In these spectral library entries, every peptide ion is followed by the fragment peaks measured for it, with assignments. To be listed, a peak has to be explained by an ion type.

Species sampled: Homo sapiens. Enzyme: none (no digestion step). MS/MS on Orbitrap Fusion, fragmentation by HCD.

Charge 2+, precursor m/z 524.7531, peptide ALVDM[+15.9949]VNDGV
86.096 100 immonium L/I
87.055 6 immonium N
118.086 62 y1
157.134 48 a2
175.108 26 y2
185.129 35 b2
272.124 7 y3-H2O
284.197 10 b3
290.135 11 y3
362.138 18 internal VDM[+15.9949]
386.168 10 y4-H2O
399.225 6 b4
404.178 16 y4
492.751 8 parent-CH4SO²⁺
503.246 9 y5
515.749 7 parent-H2O²⁺
546.260 20 b5
581.330 7 b6-CH4SO
617.333 6 a6
645.328 28 b6
747.297 6 y7-H2O
759.371 13 b7
765.309 8 y7
874.398 18 b8
931.419 29 b9
Estimated probability: 0.99

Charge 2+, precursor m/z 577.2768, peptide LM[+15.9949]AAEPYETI
84.044 11 immonium E-H2O
86.096 54 immonium L/I
102.055 20 immonium E
132.102 45 y1
136.076 63 immonium Y
197.128 7 b2-CH4SO
215.139 11 y2-H2O
219.080 8 internal M[+15.9949]A
233.150 100 y2
261.126 34 b2
290.117 7 internal M[+15.9949]AA
293.113 6 internal YE
332.164 21 b3
344.181 7 y3-H2O
362.193 7 y3
372.158 6 internal EPY-H2O
390.167 19 internal EPY
403.201 11 b4
419.160 7 internal M[+15.9949]AAE
461.205 8 internal AEPY
468.246 6 b5-CH4SO
491.215 7 internal PYET
504.250 8 a5
532.244 44 b5
604.298 6 y5-H2O
622.308 31 y5
629.297 6 b6
792.359 11 b7
921.401 19 b8
Estimated probability: 0.99

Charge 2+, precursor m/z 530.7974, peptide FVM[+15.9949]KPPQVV
84.044 9 immonium Q-NH3
84.081 20 immonium K-NH3
101.071 9 immonium Q
118.086 11 y1
120.081 100 immonium F
195.113 6 internal PP
217.155 13 y2
219.149 69 a2
226.119 14 internal PQ
228.134 3 internal QV
247.144 32 b2
276.138 8 internal M[+15.9949]K
323.172 15 internal PPQ
325.187 4 internal PQV
394.180 12 b3
407.728 3 y7²⁺
414.209 3 b7-NH3²⁺
422.240 6 internal PPQV
422.724 7 b7²⁺
442.266 6 y4
457.261 6 y8²⁺
472.257 39 b8²⁺
521.793 7 parent-H2O²⁺
522.279 10 b4
539.319 55 y5
667.413 18 y6
750.449 10 y7-CH4SO
780.442 4 b7-CH4SO
814.447 61 y7
844.436 20 b7
943.503 3 b8
Estimated probability: 0.99

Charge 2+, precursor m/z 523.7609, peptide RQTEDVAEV
84.044 24 immonium E-H2O
101.071 16 immonium Q
102.055 35 immonium E
118.086 34 y1
173.092 5 internal AE-CO
201.087 22 internal AE
229.118 41 y2-H2O
230.112 5 internal QT
247.129 11 y2
318.166 9 y3
365.180 4 b6²⁺
400.698 14 b7²⁺
456.216 8 b8-H2O²⁺
465.221 55 b8²⁺
613.258 13 b5-NH3
630.284 100 b5
729.352 76 b6
772.396 19 a7
800.389 87 b7
901.437 10 a8
929.433 56 b8
Estimated probability: 0.98